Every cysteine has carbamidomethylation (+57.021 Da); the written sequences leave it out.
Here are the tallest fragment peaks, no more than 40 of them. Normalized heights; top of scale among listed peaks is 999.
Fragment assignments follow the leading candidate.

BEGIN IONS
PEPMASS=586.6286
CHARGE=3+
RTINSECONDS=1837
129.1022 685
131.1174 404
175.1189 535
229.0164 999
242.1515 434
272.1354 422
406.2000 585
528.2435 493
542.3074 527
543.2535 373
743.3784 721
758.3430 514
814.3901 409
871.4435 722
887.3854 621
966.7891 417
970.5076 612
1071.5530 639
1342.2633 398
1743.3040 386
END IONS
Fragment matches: 175.1189 -> y1+ +R, 406.2000 -> y4+ +GSS, 272.1354 -> y5++ +H, 743.3784 -> y7+ +SL, 871.4435 -> y8+ +Q, 970.5076 -> y9+ +V, 1071.5530 -> y10+ +T, 242.1515 -> b2+ +LQ, 814.3901 -> y15-NH3++
Peptide: LQESTQTVQSLHGSSR
Conf.: confident
Other contenders: none
Modified residues: none
Molecular formula: C71H120N24O28
Mass error: -3.6 ppm
Matched intensity: 47%
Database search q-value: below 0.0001
Source protein: Serine/threonine-protein kinase MRCK beta (CDC42BPB, Q9Y5S2)
Residues: 461-476
Precursor neutral mass: 1756.864 Da

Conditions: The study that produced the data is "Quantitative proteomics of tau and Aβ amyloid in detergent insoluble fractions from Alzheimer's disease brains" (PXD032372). The sample was obtained from Homo sapiens. Conditions of this sample: material: frontal cortex; clinical group: Alzheimer's disease. The protease used was trypsin. Acquired on Orbitrap Eclipse with HCD.